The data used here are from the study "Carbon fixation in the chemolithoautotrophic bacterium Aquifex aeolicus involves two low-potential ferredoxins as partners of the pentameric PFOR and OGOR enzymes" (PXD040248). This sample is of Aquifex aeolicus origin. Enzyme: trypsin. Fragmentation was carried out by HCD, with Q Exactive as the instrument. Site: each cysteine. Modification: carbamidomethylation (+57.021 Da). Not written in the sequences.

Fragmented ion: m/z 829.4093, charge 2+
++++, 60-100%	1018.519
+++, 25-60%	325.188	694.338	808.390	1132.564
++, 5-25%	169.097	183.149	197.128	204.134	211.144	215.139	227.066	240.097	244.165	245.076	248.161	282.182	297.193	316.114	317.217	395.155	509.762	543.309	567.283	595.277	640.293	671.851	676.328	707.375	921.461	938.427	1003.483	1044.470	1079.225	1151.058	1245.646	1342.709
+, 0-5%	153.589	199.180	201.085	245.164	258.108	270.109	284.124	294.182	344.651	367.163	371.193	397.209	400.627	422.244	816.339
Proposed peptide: EDAPLNPINPYGETK (confidence 99%)
Modifications: none
Elemental formula: C73H112N18O26
Theoretical neutral mass: 1656.7995 Da
Precursor error: +2.7 ppm
Share of listed intensity explained: 72%
Cleavages seen: 9 of 14
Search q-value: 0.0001
Source protein: UDP-glucose 4-epimerase (galE, O67164)
Position in protein: 131-145
Organism: Aquifex aeolicus
Fragment ions: int. AP 169.097 | int. PL-28 183.149 | int. PL 211.144 | b2-18 227.066 | b2 245.076 | y2 248.161 | int. APL 282.182 | int. DAP 284.124 | b3 316.114 | int. PLN 325.188 | b4-18 395.155 | int. DAPL 397.209 | y9^2 509.762 | b6 640.293 | y12^2 671.851 | y6-18 676.328 | y6 694.338 | y13^2 707.375 | y7 808.390 | y8 921.461 | y9 1018.519 | y10 1132.564 | y11 1245.646 | y12 1342.709